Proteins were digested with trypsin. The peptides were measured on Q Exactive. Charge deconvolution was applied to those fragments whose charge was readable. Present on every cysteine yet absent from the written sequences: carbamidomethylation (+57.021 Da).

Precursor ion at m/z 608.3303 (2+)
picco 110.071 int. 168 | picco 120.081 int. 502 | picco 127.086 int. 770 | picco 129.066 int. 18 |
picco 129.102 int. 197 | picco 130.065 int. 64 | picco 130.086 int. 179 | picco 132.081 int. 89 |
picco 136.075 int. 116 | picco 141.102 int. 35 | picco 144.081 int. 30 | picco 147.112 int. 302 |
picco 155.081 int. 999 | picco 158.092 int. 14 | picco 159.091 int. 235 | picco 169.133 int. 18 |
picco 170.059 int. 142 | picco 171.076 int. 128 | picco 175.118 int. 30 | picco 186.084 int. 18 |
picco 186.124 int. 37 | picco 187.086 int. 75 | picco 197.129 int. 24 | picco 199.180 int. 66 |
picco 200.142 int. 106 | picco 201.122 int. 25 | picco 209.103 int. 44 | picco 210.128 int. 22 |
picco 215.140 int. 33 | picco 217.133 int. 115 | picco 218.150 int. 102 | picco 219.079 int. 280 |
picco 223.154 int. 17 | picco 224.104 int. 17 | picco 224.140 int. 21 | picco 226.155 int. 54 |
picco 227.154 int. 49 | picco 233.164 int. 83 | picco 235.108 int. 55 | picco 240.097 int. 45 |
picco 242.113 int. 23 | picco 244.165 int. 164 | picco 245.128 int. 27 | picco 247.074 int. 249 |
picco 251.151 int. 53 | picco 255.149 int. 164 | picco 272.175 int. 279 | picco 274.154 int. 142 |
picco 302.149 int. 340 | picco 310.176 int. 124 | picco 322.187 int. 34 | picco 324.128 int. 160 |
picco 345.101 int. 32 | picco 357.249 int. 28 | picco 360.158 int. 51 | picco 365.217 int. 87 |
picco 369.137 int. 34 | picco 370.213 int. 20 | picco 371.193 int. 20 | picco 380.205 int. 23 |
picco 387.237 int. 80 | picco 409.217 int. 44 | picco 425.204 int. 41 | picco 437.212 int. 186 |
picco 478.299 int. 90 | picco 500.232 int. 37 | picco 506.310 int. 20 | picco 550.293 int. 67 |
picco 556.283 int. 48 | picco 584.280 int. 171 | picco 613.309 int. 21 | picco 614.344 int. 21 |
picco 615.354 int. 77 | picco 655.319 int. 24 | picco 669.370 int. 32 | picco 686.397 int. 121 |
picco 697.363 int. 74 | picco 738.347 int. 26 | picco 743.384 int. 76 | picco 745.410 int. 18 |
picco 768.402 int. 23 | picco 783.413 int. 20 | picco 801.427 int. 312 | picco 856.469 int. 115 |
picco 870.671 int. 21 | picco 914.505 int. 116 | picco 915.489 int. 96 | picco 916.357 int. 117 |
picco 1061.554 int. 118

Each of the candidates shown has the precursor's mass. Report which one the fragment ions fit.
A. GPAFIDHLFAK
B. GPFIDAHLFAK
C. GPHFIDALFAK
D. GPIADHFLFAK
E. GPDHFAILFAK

B - GPFIDAHLFAK.

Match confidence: almost certain
Fragment assignments:
- 110.071: imm H
- 120.081: imm F
- 127.086: a2
- 129.102: y1-H2O
- 130.086: y1-NH3
- 147.112: y1
- 155.081: b2
- 201.122: y2-NH3
- 209.103: internal AH
- 217.133: internal PF-CO
- 218.150: y2
- 223.154: internal HL-CO
- 245.128: internal PF
- 251.151: internal HL
- 274.154: a3
- 302.149: b3
- 322.187: internal AHL
- 324.128: internal DAH
- 365.217: y3
- 437.212: internal IDAH
- 478.299: y4
- 615.354: y5
- 669.370: y6-NH3
- 686.397: y6
- 738.347: b7
- 783.413: y7-H2O
- 801.427: y7
- 914.505: y8